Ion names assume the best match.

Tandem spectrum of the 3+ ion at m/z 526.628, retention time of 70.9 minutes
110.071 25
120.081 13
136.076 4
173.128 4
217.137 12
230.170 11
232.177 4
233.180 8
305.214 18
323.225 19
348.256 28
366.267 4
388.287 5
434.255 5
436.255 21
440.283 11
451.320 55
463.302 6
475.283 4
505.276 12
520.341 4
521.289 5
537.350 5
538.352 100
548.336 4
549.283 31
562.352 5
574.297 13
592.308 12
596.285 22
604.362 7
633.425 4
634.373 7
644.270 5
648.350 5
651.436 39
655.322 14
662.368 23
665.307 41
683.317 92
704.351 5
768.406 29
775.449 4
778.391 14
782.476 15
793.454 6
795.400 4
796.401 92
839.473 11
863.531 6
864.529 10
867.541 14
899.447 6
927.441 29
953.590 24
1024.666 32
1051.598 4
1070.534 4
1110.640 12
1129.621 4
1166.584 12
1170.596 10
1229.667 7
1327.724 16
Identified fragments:
* 538.35 = y_2
* 683.32 = b_3
* 796.40 = b_4
* 451.32 = y_1
* 665.31 = b_3-H2O
* 651.44 = y_3
* 927.44 = b_5
* 768.41 = a_4
* 596.29 = b_2
* 436.26 = b_1
* 305.21 = tag ion
* 782.48 = y_4
* 655.32 = a_3
* 778.39 = b_4-H2O
* 899.45 = a_5
* 633.43 = y_3-H2O
* 520.34 = y_2-H2O
Proposed peptides:
  (tmtpro)-MC(cam)SLMLSK(tmtpro) (confidence 0.99)
Mods: a TMTpro tag on the N-terminus, carbamidomethylation on C2 and a TMTpro tag on K8 | Formula: C55[13C]14H122N12[15N]4O18S3 | Theoretical neutral mass: 1576.8636 Da | Share of listed intensity explained: 55% | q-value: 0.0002 | Residues the ladder does not order: none

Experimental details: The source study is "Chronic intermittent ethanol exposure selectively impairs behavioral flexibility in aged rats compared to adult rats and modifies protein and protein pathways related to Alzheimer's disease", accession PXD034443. The sample is from Rattus norvegicus. Sample conditions: material: hippocampus; time: aged (70 weeks old at start); tmt mix: ethanol gavage and water gavage rats; fraction: 21. Digestion protease: trypsin. Source instrument: Q Exactive HF.